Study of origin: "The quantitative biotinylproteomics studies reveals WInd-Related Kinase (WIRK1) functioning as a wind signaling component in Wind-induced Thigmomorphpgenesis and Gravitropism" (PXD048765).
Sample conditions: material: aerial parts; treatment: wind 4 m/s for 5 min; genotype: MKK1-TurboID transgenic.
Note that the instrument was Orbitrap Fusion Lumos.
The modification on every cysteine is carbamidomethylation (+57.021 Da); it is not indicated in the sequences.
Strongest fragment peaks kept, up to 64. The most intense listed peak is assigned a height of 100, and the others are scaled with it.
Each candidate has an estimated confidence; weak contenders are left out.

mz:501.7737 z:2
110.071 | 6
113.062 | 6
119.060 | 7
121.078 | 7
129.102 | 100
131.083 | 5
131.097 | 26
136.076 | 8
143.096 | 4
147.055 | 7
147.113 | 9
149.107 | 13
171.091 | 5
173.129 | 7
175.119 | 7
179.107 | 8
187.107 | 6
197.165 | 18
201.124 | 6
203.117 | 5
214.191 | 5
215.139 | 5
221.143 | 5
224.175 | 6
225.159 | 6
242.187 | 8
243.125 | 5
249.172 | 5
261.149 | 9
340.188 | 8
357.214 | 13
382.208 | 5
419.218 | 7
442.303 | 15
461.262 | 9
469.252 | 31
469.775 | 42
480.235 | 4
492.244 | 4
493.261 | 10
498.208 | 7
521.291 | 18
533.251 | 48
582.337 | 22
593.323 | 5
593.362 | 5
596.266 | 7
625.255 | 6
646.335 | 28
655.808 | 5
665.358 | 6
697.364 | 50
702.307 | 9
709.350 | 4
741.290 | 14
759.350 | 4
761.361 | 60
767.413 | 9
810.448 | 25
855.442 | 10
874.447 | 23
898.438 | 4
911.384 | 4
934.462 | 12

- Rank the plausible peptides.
  KIDIPNM[Oxidation]R
Chance of being right: 99%

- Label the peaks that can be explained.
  {"175.119": "y1+", "214.191": "a2+", "224.175": "b2-H2O+", "225.159": "b2-NH3+", "242.187": "b2+", "340.188": "b3-NH3+", "357.214": "b3+", "469.252": "y4-CH4SO+", "469.775": "parent-CH4SO++", "493.261": "parent-NH3++", "533.251": "y4+", "582.337": "y5-CH4SO+", "646.335": "y5+", "697.364": "y6-CH4SO+", "761.361": "y6+", "810.448": "y7-CH4SO+", "874.447": "y7+"}